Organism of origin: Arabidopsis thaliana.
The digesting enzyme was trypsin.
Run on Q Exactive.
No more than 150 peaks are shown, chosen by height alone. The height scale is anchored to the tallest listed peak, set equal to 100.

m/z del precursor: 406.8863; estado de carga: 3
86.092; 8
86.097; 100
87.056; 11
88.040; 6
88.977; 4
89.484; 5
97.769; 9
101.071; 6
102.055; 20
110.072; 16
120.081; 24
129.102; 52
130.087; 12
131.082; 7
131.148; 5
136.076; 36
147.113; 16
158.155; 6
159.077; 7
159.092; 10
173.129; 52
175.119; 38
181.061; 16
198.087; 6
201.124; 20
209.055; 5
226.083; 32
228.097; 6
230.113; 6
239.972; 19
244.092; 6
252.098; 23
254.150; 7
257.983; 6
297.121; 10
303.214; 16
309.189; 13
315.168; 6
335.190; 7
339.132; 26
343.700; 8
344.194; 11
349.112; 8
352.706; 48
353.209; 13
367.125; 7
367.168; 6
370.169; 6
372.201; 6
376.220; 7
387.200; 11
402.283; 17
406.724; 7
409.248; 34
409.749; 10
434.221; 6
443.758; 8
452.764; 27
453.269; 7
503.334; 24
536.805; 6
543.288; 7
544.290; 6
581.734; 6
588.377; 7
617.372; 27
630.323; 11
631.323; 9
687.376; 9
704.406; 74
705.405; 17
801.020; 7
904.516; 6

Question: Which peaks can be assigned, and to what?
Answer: 175.12 is y1 +R | 303.21 is y2 +K | 402.28 is y3 +V | 503.33 is y4 +T | 617.37 is y5 +N | 309.19 is y5^2 | 704.41 is y6 +S | 352.71 is y6^2 | 409.25 is y7^2 +L | 904.52 is y8 +S | 452.76 is y8^2 | 244.09 is b2 +EN | 687.38 is y6-NH3 | 343.70 is y6-H2O^2 | 344.19 is y6-NH3^2 | 443.76 is y8-H2O^2 | 226.08 is b2-H2O | 297.12 is b3-H2O | 102.06 is a1 | 131.08 is int(AS-CO) | 159.08 is int(AS) | 173.13 is int(SL-CO) | 201.12 is int(SL) | 315.17 is int(LSN) | 86.10 is imm. L/I | 87.06 is imm. N | 353.21 is y6^2+i | 409.75 is y7^2+i | 453.27 is y8^2+i | 705.41 is y6+i

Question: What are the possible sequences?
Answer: {"ENASLSNTVKR": "99%"}

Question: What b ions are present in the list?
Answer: b2.

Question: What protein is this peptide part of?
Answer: Uncharacterized protein At4g15545 (At4g15545, Q93W28), residues 110 to 120 (other genes whose proteins hold it: 1).

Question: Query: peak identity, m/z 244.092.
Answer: The ion b2 gives the peak at m/z 244.092; it corresponds to the first 2 residues (EN), charge 1+.